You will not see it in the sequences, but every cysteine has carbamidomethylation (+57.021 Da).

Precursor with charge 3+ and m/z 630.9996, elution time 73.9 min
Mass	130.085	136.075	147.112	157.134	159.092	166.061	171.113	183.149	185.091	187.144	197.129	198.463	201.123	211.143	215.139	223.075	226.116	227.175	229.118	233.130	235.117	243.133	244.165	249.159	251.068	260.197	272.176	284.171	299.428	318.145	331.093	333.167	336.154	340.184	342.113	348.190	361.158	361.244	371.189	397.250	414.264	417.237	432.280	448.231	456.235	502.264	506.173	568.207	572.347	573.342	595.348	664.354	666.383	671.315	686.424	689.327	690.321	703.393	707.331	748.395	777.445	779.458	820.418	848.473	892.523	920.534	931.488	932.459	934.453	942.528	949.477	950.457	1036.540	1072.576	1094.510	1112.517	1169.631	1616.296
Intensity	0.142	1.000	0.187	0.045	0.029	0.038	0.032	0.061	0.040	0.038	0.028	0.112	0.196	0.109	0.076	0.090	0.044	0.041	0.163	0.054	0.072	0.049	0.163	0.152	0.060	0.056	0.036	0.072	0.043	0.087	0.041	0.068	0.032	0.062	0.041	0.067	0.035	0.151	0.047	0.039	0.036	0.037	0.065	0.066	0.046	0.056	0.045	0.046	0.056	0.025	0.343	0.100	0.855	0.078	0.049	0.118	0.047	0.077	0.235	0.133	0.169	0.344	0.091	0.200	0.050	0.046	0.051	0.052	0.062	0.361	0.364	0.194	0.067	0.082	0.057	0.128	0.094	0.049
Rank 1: GGFKDTTLEYLAYATLK [very strong]
Mods: none
Chemical formula: C88H135N19O27
Theoretical neutral mass: 1889.9775 Da
Protein: 3-ketoacyl-CoA thiolase (SMACR_07268, A0A8S8ZS70)
Species: Sordaria macrospora
Measured neutral mass: 1889.977 Da
Marked peaks:
  130.085 y1-NH3
  136.075 Imm-Y
  147.112 y1
  187.144 internal-TL-CO
  197.129 internal-TL-H2O
  215.139 internal-TL
  243.133 internal-LE
  260.197 y2
  318.145 internal-YAT-H2O
  336.154 internal-YAT
  348.190 internal-YLA
  361.244 y3
  414.264 y4-H2O
  432.280 y4
  595.348 y5
  666.383 y6
  689.327 b7-H2O
  707.331 b7
  779.458 y7
  820.418 b8
  942.528 y8
  1094.510 b10-H2O
  1112.517 b10

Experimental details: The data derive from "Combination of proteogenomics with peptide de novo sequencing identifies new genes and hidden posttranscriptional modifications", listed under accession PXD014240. Organism of origin: Sordaria macrospora. Conditions of this sample: strain: R19027 (wild type); genotype: wild type; genome: PRJNA391581; material: mycelium; time: 7 days; medium: BMM liquid medium; method: trypsin digestion, pH 8. Enzyme used for proteolysis: trypsin.